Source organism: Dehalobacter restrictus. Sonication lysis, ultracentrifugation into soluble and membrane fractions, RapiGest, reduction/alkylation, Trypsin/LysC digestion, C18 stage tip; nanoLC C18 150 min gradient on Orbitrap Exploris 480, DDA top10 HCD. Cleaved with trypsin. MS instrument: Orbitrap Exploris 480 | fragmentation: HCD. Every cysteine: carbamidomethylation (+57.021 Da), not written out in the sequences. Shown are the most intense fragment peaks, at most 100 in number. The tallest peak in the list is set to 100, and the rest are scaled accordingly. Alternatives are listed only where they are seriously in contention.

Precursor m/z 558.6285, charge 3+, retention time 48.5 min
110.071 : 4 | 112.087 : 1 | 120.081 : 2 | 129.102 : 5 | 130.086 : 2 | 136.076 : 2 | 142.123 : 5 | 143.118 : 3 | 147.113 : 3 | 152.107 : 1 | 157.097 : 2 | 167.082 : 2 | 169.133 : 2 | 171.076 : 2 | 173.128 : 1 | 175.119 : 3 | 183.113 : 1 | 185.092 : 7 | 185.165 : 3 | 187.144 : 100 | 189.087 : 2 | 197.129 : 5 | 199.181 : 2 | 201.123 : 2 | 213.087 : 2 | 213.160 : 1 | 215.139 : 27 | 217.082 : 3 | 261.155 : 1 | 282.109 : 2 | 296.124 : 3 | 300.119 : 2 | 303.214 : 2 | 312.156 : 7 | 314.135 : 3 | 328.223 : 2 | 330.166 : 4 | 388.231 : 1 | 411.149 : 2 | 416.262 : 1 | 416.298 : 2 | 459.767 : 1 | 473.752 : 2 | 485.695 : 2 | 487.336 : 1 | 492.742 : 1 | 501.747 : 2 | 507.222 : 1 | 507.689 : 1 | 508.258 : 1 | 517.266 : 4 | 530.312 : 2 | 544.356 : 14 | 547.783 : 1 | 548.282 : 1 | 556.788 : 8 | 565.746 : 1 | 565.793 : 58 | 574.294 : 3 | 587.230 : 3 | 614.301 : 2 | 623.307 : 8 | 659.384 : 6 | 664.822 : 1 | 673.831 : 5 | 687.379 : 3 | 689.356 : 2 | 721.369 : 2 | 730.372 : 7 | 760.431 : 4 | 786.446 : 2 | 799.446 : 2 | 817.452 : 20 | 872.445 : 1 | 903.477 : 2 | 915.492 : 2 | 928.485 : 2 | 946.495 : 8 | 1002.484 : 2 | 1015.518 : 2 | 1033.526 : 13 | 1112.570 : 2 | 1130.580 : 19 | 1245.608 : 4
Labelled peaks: 147.113 -> y1 | 303.214 -> y2 | 416.298 -> y3 | 487.336 -> y4 | 544.356 -> y5 | 659.384 -> y6 | 760.431 -> y7 | 817.452 -> y8 | 946.495 -> y9 | 473.752 -> y9++ | 1033.526 -> y10 | 517.266 -> y10++ | 1130.580 -> y11 | 565.793 -> y11++ | 1245.608 -> y12 | 623.307 -> y12++ | 673.831 -> y13++ | 730.372 -> y14++ | 215.139 -> b2 | 328.223 -> b3 | 129.102 -> y1-H2O | 130.086 -> y1-NH3 | 799.446 -> y8-H2O | 928.485 -> y9-H2O | 1015.518 -> y10-H2O | 508.258 -> y10-H2O++ | 1112.570 -> y11-H2O | 556.788 -> y11-H2O++ | 614.301 -> y12-H2O++ | 664.822 -> y13-H2O++ | 721.369 -> y14-H2O++ | 197.129 -> b2-H2O | 187.144 -> a2 | 157.097 -> int PS-CO | 167.082 -> int PS-H2O | 185.092 -> int PS | 189.087 -> int TD-CO | 213.087 -> int DP | 217.082 -> int TD | 282.109 -> int DPS-H2O | 296.124 -> int TDP-H2O | 300.119 -> int DPS | 312.156 -> int LTD-H2O | 314.135 -> int TDP | 330.166 -> int LTD | 587.230 -> int PSEGTD | 112.087 -> imm. R-NH3
Call: TILTDPSEGTDGAIRK
Confidence: 0.99
Explained intensity: 84%; Taxon: Dehalobacter restrictus; Neutral mass: 1672.864 Da; Order taken from the database: T1-I2